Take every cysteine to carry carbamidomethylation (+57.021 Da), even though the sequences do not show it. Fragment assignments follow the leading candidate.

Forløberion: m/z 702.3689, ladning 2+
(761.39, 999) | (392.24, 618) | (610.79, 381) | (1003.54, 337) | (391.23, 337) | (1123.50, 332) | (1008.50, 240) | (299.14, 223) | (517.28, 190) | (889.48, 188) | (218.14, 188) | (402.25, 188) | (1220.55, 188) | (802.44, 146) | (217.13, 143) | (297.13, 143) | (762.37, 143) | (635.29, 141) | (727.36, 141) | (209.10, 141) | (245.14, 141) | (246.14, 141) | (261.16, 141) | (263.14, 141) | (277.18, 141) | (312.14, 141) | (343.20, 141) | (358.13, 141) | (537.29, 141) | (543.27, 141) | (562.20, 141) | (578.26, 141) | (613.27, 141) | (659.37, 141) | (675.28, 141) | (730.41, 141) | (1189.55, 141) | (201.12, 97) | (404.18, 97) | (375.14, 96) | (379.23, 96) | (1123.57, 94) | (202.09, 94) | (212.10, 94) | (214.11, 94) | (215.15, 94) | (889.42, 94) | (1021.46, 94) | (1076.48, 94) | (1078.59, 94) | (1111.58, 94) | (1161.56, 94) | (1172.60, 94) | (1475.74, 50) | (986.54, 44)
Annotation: y3 +QVR at 402.25; y4 +D at 517.28; y6 +PF at 761.39; y7 +K at 889.48; y8 +N at 1003.54; y9-17 at 1172.60
Hits: {"LTWNKPFDQVR": "90%"}
Theoretical neutral mass: 1402.7357 Da | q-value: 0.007 | Source protein: Acetyl-coenzyme A synthetase (acss1, A0A060W7F1) | Protein's organism: Oncorhynchus mykiss | Residues whose order the peaks leave open: L1-W3, P6-F7, Q9-R11

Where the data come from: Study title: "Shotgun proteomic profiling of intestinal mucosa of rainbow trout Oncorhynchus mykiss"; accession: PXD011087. Source species: Oncorhynchus mykiss. The digesting enzyme was trypsin. The instrument used was TripleTOF 5600.